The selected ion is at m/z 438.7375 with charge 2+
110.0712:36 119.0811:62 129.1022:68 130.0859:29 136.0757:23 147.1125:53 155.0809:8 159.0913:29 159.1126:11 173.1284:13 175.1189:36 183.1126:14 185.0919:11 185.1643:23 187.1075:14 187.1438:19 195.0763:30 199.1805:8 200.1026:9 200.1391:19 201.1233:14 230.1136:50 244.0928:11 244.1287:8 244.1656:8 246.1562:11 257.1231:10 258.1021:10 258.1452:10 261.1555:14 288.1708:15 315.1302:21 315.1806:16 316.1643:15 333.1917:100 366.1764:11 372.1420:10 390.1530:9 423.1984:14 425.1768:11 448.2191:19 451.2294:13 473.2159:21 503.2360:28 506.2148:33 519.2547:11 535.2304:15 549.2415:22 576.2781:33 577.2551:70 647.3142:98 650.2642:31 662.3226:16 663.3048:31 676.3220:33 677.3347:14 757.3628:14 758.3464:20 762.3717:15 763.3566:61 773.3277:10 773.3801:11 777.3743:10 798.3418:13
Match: HHDLINK - 90%
Chemical formula: C38H61N13O11; Precursor error: -1.0 ppm; Matched intensity: 17%; Order taken from the database: H1-D3
Peak labels: y1-18 at 129.1022 | y1 at 147.1125 | immonium H at 110.0712 | y1-17 at 130.0859 | b4 at 503.2360 | y2 at 261.1555 | b3-18 at 372.1420 | b3 at 390.1530 | y4^2 at 244.1656 | y2-17 at 244.1287
Likely co-fragmented peptide: TQAGADWK/2 at m/z 438.71, with b2 at 230.1136 | y2 at 333.1917 | y3 at 448.2191 | y4 at 519.2547 | y5 at 576.2781 | y6 at 647.3142

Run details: Sample details: organism: Cuerna striata; material: spermatostyles (pooled from several males); extract: SDS-PAGE gel slice, in-gel tryptic digest; fraction: gel slice 2. Proteins were cut into peptides with trypsin. Instrument: Orbitrap Fusion Lumos.